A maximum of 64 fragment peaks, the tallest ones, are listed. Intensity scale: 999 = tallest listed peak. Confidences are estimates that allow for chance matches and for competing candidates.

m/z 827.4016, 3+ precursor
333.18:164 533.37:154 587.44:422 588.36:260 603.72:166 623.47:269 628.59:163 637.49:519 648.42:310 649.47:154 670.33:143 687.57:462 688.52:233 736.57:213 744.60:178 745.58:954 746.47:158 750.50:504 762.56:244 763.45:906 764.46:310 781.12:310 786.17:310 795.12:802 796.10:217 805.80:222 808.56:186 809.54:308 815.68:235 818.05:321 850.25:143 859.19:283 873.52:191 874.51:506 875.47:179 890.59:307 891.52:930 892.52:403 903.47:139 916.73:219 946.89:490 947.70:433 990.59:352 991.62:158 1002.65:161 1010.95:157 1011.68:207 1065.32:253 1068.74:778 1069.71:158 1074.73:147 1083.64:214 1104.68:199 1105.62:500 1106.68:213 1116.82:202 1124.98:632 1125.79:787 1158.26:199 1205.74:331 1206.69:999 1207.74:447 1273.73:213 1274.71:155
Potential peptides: {"TEIDKPSQM(+15.99)QVTDVQDN(+0.98)SISVK isolated at M+1": "85%"}
Modified residues: oxidation on M9 and deamidation on N17
Chemical formula: C102H171N27O42S
Calculated mass: 2478.1796 Da
Cleavages seen: 12 of 21
Source protein: Fibronectin (FN1, P02751)
Location: 1631-1652
Taxon: Homo sapiens
Neutral mass: 2479.183 Da (M+1 peak)
Order taken from the database: T1-E2, P6-V11, S18-I19, S20-K22
Matched peaks: 333.18 (y3+); 533.37 (y5+); 587.44 (b5+); 603.72 (y11++); 628.59 (b11-H2O++); 637.49 (b11++); 648.42 (y6+); 649.47 (y6+ M+1); 736.57 (b13-H2O++); 745.58 (b13++); 750.50 (y20+++); 763.45 (y7+); 764.46 (y7+ M+1); 795.12 (b14++); 859.19 (b15++); 873.52 (y8-H2O+); 891.52 (y8+); 892.52 (y8+ M+1); 916.73 (b16++); 946.89 (y17++); 990.59 (y9+); 991.62 (y9+ M+1); 1010.95 (y18++); 1068.74 (y19++); 1105.62 (y10+); 1106.68 (y10+ M+1); 1124.98 (y20++); 1158.26 (b21-H2O++); 1206.69 (y11+); 1207.74 (y11+ M+1); 1273.73 (b11+); 1274.71 (b11+ M+1)

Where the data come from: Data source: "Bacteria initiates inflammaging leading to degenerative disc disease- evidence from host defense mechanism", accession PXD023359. The sample was prepared from Homo sapiens. Recorded for this sample: clinical group: normal disc. Peptides were generated by digestion with trypsin. Spectra from LTQ Orbitrap Velos, fragmentation method CID. The fragment scans are low resolution (about ±0.5 m/z).